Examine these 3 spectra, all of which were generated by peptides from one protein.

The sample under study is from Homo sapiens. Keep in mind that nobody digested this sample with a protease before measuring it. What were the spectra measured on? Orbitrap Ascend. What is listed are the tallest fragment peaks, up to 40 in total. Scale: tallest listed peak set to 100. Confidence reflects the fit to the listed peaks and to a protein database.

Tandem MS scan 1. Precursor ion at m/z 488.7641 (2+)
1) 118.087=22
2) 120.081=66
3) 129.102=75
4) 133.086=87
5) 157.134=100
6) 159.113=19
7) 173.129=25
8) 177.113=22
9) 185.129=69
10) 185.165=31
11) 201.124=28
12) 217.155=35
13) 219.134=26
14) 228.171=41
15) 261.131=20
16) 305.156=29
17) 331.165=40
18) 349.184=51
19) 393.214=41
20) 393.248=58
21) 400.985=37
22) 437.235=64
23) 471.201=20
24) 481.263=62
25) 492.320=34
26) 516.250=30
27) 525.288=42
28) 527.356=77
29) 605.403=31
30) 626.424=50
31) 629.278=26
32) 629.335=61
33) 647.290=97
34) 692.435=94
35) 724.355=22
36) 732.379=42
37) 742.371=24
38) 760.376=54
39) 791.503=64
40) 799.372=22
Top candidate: MPVSTMLVV (99%)
Explained peaks:
  647.290 b_6
  760.376 b_7
  732.379 a_7
  217.155 y_2
  516.250 b_5
  629.278 b_6-H2O
  742.371 b_7-H2O
  118.087 y_1
Further peaks fit a co-eluting peptide: LAVSLVKVF (2+, m/z 488.32): b_2 185.129, y_3 393.248, y_4 492.320, y_5 605.403, y_6 692.435, y_7 791.503

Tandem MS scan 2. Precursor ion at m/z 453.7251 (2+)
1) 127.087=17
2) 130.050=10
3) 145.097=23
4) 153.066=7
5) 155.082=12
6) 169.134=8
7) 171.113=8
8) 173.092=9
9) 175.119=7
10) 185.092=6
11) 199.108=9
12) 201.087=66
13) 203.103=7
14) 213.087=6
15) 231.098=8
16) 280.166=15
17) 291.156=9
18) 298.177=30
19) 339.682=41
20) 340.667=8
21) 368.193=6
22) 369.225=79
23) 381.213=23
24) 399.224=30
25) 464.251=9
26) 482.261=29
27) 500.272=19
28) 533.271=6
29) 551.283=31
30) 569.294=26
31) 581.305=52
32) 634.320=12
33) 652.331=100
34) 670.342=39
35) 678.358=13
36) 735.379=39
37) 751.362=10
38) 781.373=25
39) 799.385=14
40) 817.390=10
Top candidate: TPVTTSTEA (98%)
Explained peaks:
  201.087 y_2-H2O
  670.342 b_7-H2O
  298.177 b_3
  399.224 b_4
  482.261 b_5-H2O
  569.294 b_6-H2O
  381.213 b_4-H2O
  500.272 b_5
  280.166 b_3-H2O
  799.385 b_8-H2O
  817.390 b_8
  199.108 b_2
  171.113 a_2
Further peaks fit a co-eluting peptide: TAGPPDPPR (2+, m/z 454.24): b_2 173.092, y_1 175.119, y_3 369.225, y_5 581.305, y_6 678.358, y_7 735.379

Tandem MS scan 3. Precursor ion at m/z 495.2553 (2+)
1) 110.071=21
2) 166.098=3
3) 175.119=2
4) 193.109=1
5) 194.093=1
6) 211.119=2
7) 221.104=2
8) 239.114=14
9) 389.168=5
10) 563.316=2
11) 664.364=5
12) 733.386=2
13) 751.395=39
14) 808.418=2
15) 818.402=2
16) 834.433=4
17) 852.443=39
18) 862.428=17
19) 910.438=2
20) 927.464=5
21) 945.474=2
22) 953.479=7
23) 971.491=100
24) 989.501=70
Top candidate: HTSTSVTTR (99%)
Explained peaks:
  989.501 p
  751.395 y_7
  852.443 y_8
  110.071 immonium H
  239.114 b_2
  664.364 y_6
  834.433 y_8-H2O
  211.119 a_2
  175.119 y_1
  563.316 y_5
  733.386 y_7-H2O
  221.104 b_2-H2O

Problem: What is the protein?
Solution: Mucin-17 (MUC17, Q685J3).